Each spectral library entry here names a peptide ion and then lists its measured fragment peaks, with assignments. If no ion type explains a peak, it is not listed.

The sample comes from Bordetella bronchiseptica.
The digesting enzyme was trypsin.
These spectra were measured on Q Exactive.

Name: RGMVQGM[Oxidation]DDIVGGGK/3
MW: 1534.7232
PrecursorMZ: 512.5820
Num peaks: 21
101.0716 41 imm. Q
104.0533 12 imm. M
112.0873 14 imm. R-17
129.1026 100 y1-18
130.0866 38 y1-17
147.1131 40 y1
173.0920 15 b3^2
186.1238 10 y2-18
204.1351 23 y2
261.1557 20 y3
317.1762 11 a3
318.1778 66 y4
345.1695 23 b3
416.2450 36 a4
417.2461 44 y5
444.2392 49 b4
530.3314 12 y6
572.2966 21 b5
601.3214 11 a6
629.3199 31 b6
760.3880 23 y8
Confidence in the match: confident

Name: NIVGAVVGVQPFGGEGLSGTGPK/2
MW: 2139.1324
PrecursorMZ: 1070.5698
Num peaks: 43
101.0714 5 imm. Q
120.0809 9 imm. F
129.1023 8 y1-18
157.0968 9 internal-VG
200.1390 80 a2
228.1338 100 b2
244.1651 7 y2
256.1651 7 internal-VVG
285.1555 12 internal-GVQ
299.2069 19 a3
301.1862 13 y3
327.2023 56 b3
356.2299 7 a4
384.2236 39 b4
402.2345 7 y4
427.2665 16 a5
441.2440 9 y5-18
455.2581 51 b5
459.2555 19 y5
526.3342 14 a6
537.3007 20 b6-17
546.2881 27 y6
554.3285 31 b6
636.3727 6 b7-17
653.3979 9 b7
693.3916 8 b8-17
710.4198 11 b8
716.3936 25 y8
809.4913 5 b9
845.4354 6 y9
902.4571 11 y10
959.4774 21 y11
1106.5463 7 y12
1185.5889 9 y13-18
1203.5997 95 y13
1313.6509 9 y14-18
1314.6348 32 y14-17
1331.6569 13 y14
1430.7263 8 y15
1487.7489 42 y16
1586.8174 24 y17
1685.8821 6 y18
1813.9529 5 y20
Confidence in the match: confident

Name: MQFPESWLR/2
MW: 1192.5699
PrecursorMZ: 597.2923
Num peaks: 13
101.0716 14 imm. Q
104.0534 100 imm. M
120.0813 99 imm. F
158.0930 10 y1-17
159.0918 23 imm. W
175.1194 41 y1
199.1077 8 internal-PE-28
227.1028 13 internal-PE
243.0790 25 b2-17
260.1060 57 b2
561.3101 20 y4
787.4101 68 y6
934.4699 37 y7
Confidence in the match: confident

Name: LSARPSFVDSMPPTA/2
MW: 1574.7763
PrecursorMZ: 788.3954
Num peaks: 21
104.0532 7 imm. M
120.0809 11 imm. F
167.1171 3 internal-PP-28
171.1126 7 internal-PT-28
173.0922 4 y2-18
173.1287 5 a2
181.0977 2 internal-PT-18
191.1029 7 y2
195.1124 5 internal-PP
199.1075 8 internal-PT
201.1232 4 b2
270.1435 3 y3-18
288.1556 28 y3
296.1608 6 internal-PPT
367.1955 3 y4-18
385.2081 100 y4
428.2597 3 b4
973.5150 12 b9
1060.5391 9 b10
1163.5858 36 a11
1191.5820 28 b11
Confidence in the match: confident